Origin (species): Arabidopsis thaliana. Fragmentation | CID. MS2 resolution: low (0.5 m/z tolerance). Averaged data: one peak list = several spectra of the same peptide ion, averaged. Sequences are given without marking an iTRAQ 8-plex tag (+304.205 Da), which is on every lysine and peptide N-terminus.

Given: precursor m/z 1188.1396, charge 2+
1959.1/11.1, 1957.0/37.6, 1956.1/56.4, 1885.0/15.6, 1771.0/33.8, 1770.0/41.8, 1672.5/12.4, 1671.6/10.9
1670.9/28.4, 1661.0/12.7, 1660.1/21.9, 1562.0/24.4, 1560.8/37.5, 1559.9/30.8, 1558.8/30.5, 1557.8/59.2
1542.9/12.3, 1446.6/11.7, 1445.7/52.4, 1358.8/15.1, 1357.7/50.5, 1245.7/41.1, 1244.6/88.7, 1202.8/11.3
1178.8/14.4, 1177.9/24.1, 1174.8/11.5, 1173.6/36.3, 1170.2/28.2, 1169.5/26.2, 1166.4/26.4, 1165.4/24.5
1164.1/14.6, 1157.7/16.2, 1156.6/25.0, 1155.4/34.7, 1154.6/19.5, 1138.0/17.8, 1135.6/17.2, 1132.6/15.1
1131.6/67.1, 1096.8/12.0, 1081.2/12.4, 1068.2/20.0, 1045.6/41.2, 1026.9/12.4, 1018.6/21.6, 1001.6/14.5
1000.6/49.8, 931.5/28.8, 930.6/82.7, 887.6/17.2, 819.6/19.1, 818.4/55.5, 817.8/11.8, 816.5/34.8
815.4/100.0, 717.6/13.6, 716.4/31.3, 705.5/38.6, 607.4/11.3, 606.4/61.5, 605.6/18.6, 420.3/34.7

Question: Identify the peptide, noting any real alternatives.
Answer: DADVISLLAQDDVGGLQVSR
Match probability: 99%
Close rivals: -

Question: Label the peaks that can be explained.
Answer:
- 716.4: y7
- 815.4: y8
- 930.6: y9
- 1045.6: y10
- 1173.6: y11
- 1244.6: y12
- 1357.7: y13
- 1557.8: y15
- 1670.9: y16
- 1770.0: y17
- 1885.0: y18
- 1956.1: y19
- 420.3: b1
- 606.4: b3
- 705.5: b4
- 818.4: b5
- 1018.6: b7
- 1131.6: b8
- 1202.8: b9
- 1445.7: b11
- 1560.8: b12
- 887.6: b6-H2O
- 1000.6: b7-H2O
- 1542.9: b12-H2O
- 607.4: b3 iso1
- 717.6: y7 iso1
- 816.5: y8 iso1
- 819.6: b5 iso1
- 931.5: y9 iso1
- 1001.6: b7-H2O iso1
- 1132.6: b8 iso1
- 1245.7: y12 iso1
- 1358.8: y13 iso1
- 1446.6: b11 iso1
- 1558.8: y15 iso1
- 1771.0: y17 iso1
- 1957.0: y19 iso1

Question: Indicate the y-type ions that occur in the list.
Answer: y7, y8, y9, y10, y11, y12, y13, y15, y16, y17, y18 and y19.

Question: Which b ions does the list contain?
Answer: b1, b3, b4, b5, b7, b8, b9, b11 and b12.

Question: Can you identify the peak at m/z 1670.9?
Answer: The ion y16 gives the peak at m/z 1670.9; it corresponds to the last 16 residues (ISLLAQDDVGGLQVSR), charge 1+.